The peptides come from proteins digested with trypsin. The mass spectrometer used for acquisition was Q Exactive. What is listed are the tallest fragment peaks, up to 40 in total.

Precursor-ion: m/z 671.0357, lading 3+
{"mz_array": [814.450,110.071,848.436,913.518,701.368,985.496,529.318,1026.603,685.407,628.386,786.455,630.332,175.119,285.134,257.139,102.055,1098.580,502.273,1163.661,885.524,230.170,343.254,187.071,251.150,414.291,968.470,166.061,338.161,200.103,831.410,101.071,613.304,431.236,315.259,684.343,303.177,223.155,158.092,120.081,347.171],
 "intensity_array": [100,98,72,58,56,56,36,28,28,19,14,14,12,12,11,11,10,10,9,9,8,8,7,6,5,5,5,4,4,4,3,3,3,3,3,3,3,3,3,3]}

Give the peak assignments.
y1 +R 175.119 | y2 +Q 303.177 | y3 +Q 431.236 | y4 +A 502.273 | y5 +Q 630.332 | y6 +A 701.368 | y7 +F 848.436 | y8 +H 985.496 | y9 +I 1098.580 | b1 +[+229.1629]-L 343.254 | b2 +A 414.291 | b3 +D 529.318 | b4 +V 628.386 | b5 +G 685.407 | b6 +E 814.450 | b7 +V 913.518 | b8 +I 1026.603 | b9 +H 1163.661 | y1-NH3 158.092 | y5-NH3 613.304 | y6-NH3 684.343 | y7-NH3 831.410 | y8-NH3 968.470 | a1 315.259 | a6 786.455 | a7 885.524 | internal-AD 187.071 | internal-AQ 200.103 | internal-IH-CO 223.155 | internal-IH 251.150 | internal-HF-CO 257.139 | internal-HF 285.134 | internal-FAQ 347.171 | immonium Q 101.071 | immonium E 102.055 | immonium H 110.071 | immonium F 120.081 | intact tag 230.170

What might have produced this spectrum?
#1 [+229.1629]-LADVGEVIHFAQAQQR, confident

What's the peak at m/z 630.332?
Assignment for m/z 630.332: y5, i.e. the last 5 residues (QAQQR), charge 1+.

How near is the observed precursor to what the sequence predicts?
The m/z should be 671.0356 in theory, so the error is +0.2 ppm.